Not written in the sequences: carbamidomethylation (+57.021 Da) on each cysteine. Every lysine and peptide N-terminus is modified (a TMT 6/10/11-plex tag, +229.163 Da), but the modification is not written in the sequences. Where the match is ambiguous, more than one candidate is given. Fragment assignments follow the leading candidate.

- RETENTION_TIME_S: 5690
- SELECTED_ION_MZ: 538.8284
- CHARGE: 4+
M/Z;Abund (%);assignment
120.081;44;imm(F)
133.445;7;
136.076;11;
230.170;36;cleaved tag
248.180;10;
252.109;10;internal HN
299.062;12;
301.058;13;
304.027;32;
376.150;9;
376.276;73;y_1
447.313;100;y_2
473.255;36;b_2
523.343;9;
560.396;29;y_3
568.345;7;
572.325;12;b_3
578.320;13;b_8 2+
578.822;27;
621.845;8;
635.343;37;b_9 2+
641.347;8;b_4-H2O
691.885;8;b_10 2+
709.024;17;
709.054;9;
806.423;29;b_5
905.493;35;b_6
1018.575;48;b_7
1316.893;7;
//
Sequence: NEVSFVIHNLPIIAK
ID confidence: 99%
Mods: only the fixed ones
Monoisotopic mass: 2151.2822 Da
Precursor error: +1.1 ppm
Matched intensity: 75%
Bonds covered: 11 of 14
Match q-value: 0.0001
Taxon: Mus musculus
Order taken from the database: N1-E2, S4-F5, P11-I12

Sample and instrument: The sample comes from Mus musculus. Conditions of this sample: material: liver. Enzymatic digestion was performed using trypsin. Analysis was carried out on Q Exactive HF.